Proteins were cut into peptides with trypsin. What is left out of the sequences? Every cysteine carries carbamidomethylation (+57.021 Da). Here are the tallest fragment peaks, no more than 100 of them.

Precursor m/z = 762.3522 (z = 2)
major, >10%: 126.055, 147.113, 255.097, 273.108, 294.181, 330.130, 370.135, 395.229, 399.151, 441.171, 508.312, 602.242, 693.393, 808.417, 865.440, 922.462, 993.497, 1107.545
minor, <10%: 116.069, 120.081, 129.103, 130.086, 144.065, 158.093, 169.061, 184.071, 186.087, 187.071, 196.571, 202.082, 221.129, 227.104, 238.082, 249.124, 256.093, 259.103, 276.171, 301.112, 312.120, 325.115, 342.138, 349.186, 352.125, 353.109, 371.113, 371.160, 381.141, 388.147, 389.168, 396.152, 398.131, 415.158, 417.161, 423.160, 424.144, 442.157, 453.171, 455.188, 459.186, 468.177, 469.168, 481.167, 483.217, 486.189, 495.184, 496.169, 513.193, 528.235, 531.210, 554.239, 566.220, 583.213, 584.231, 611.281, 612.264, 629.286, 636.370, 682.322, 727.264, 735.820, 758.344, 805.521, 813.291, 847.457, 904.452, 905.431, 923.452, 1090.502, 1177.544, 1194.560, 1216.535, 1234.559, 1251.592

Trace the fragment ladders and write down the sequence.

Neutral precursor mass: 1522.690 Da, from m/z 762.3522 at charge 2+.

Beginning at water plus a proton (19.018), read the y ions from the C-terminus:
y1 147.113: +128.095 = K
y2 294.181: +147.068 = F
y3 395.229: +101.048 = T
y4 508.312: +113.083 = L/I
y5 636.370: +128.058 = Q
y6 693.393: +57.023 = G
y7 808.417: +115.024 = D
y8 865.440: +57.023 = G
y9 922.462: +57.022 = G
y10 993.497: +71.035 = A
y11 1107.545: +114.048 = N
y13 1251.592: +144.047 = a mass that would fit G + S
Last y ion to MH+: 272.11 = a gap, not read here

The b-ion series, read from the N-terminus, with a start of 1.007 (one proton):
b1 144.065: +143.058 = T with the terminal +42.01
b2 273.108: +129.043 = E
b3 330.130: +57.022 = G
b4 417.161: +87.031 = S
b6 602.242: +185.081 = a mass that would fit A + N, or G + Q

We match the spectrum to [Acetyl]-TEGSNAGGDGQITFK, calculated mass 1522.690 Da. These steps cannot tell L from I.

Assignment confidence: very high
What each peak is:
  922.462 y9
  993.497 y10
  395.229 y3
  255.097 b2-H2O
  330.130 b3
  602.242 b6
  693.393 y6
  865.440 y8
  1107.545 y11
  294.181 y2
  508.312 y4
  147.113 y1
  399.151 b4-H2O
  273.108 b2
  808.417 y7
  513.193 b5-H2O
  584.231 b6-H2O
  417.161 b4
  1251.592 y13
  312.120 b3-H2O
  129.103 y1-H2O
  144.065 b1
  187.071 internal EG
  904.452 y9-H2O
  186.087 internal NA
  388.147 internal EGSN
  1234.559 y13-NH3
  130.086 y1-NH3
  169.061 internal EG-H2O
  202.082 internal SN
  259.103 internal GSN
  1177.544 y12-NH3
  221.129 internal TF-CO
  905.431 y9-NH3
  158.093 internal NA-CO
  301.112 internal DGQ
  389.168 a4
  249.124 internal TF
  120.081 immonium F
  184.071 internal SN-H2O
  276.171 y2-H2O
  636.370 y5
  116.069 a1